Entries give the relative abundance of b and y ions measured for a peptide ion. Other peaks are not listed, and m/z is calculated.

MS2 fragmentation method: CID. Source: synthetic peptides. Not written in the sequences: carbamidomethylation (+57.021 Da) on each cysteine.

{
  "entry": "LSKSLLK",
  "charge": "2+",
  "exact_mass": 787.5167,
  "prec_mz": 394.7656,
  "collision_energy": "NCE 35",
  "msms": [[675.440, 86, "y6"], [642.419, 60, "b6"], [588.408, 100, "y5"], [529.334, 21, "b5"], [460.313, 48, "y4"], [416.250, 16, "b4"], [373.281, 21, "y3"], [338.224, 35, "y6++"], [329.218, 10, "b3"], [321.713, 6, "b6++"], [294.708, 26, "y5++"], [265.171, 2, "b5++"], [260.197, 16, "y2"], [230.660, 3, "y4++"], [201.123, 46, "b2"], [147.113, 34, "y1"]]
}

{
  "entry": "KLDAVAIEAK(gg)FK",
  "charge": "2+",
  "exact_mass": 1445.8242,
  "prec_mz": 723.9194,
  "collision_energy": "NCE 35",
  "msms": [[1318.737, 15, "y11"], [1300.726, 7, "b11"], [1205.652, 29, "y10"], [1153.658, 12, "b10"], [1090.625, 22, "y9"], [1019.588, 25, "y8"], [920.520, 100, "y7"], [911.520, 8, "b9"], [849.483, 39, "y6"], [840.483, 15, "b8"], [736.399, 33, "y5"], [711.440, 24, "b7"], [659.872, 12, "y11++"], [650.867, 3, "b11++"], [607.356, 31, "y4"], [603.330, 15, "y10++"], [598.356, 21, "b6"], [577.332, 2, "b10++"], [545.816, 1, "y9++"], [536.319, 15, "y3"], [527.319, 31, "b5"], [510.298, 6, "y8++"], [460.764, 3, "y7++"], [456.263, 2, "b9++"], [428.250, 8, "b4"], [425.245, 3, "y6++"], [357.213, 17, "b3"], [356.224, 1, "b7++"], [299.682, 3, "b6++"], [294.181, 7, "y2"], [242.186, 4, "b2"]]
}

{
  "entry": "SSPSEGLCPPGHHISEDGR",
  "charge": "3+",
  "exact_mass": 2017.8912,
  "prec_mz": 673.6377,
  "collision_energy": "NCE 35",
  "msms": [[922.921, 17, "y17++"], [894.386, 29, "b17++"], [874.394, 25, "y16++"], [836.873, 12, "b16++"], [830.878, 21, "y15++"], [818.335, 12, "b8"], [766.357, 100, "y14++"], [737.846, 8, "y13++"], [728.836, 4, "b14++"], [681.304, 8, "y12++"], [658.304, 29, "b7"], [601.289, 75, "y11++"], [563.242, 8, "y5"], [552.763, 4, "y10++"], [545.220, 8, "b6"], [488.199, 4, "b5"], [232.140, 12, "y2"]]
}

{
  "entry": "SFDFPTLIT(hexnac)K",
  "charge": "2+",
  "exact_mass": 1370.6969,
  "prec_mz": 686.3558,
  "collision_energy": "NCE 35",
  "msms": [[1225.599, 5, "b9"], [1137.604, 31, "y8"], [1022.577, 31, "y7"], [921.472, 16, "b8"], [875.508, 100, "y6"], [808.388, 11, "b7"], [778.456, 4, "y5"], [677.408, 11, "y4"], [642.840, 2, "y9++"], [594.256, 3, "b5"], [569.306, 4, "y8++"], [564.324, 9, "y3"], [511.792, 3, "y7++"], [497.203, 44, "b4"], [451.240, 11, "y2"], [438.258, 1, "y6++"], [350.135, 47, "b3"], [235.108, 19, "b2"]]
}

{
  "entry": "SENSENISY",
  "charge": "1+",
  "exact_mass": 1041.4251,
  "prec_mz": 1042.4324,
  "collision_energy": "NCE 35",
  "msms": [[861.358, 36, "b8"], [826.358, 18, "y7"], [774.326, 100, "b7"], [712.315, 6, "y6"], [661.242, 10, "b6"], [625.283, 4, "y5"], [547.199, 4, "b5"], [496.240, 5, "y4"], [331.125, 2, "b3"]]
}

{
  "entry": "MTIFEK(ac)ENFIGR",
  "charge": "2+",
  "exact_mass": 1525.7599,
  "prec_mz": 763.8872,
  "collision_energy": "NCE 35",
  "msms": [[1395.727, 2, "y11"], [1352.656, 12, "b11"], [1295.634, 71, "b10"], [1294.679, 13, "y10"], [1182.550, 54, "b9"], [1181.595, 100, "y9"], [1035.482, 34, "b8"], [1034.526, 81, "y8"], [921.439, 23, "b7"], [905.484, 79, "y7"], [792.396, 16, "b6"], [735.378, 75, "y6"], [698.367, 9, "y11++"], [648.321, 61, "b10++"], [622.291, 10, "b5"], [606.336, 60, "y5"], [591.779, 29, "b9++"], [518.244, 3, "b8++"], [493.248, 12, "b4"], [492.293, 44, "y4"], [453.246, 1, "y7++"], [346.180, 9, "b3"], [345.224, 40, "y3"], [233.095, 5, "b2"], [232.140, 38, "y2"]]
}

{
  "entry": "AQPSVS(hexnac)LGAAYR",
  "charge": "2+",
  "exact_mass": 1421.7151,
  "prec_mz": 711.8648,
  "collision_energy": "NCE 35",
  "msms": [[1223.627, 18, "y10"], [940.473, 5, "y7"], [650.362, 2, "y6"], [612.317, 100, "y10++"], [537.278, 6, "y5"], [483.256, 2, "b5"], [480.257, 1, "y4"], [409.219, 2, "y3"], [338.182, 1, "y2"]]
}

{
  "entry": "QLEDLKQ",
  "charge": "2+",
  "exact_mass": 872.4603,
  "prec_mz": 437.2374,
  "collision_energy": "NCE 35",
  "msms": [[745.409, 2, "y6"], [727.398, 11, "b6"], [632.325, 27, "y5"], [599.304, 8, "b5"], [503.282, 37, "y4"], [486.219, 16, "b4"], [388.255, 50, "y3"], [373.208, 2, "y6++"], [371.193, 19, "b3"], [364.203, 1, "b6++"], [316.666, 6, "y5++"], [275.171, 100, "y2"], [242.150, 11, "b2"], [147.076, 24, "y1"]]
}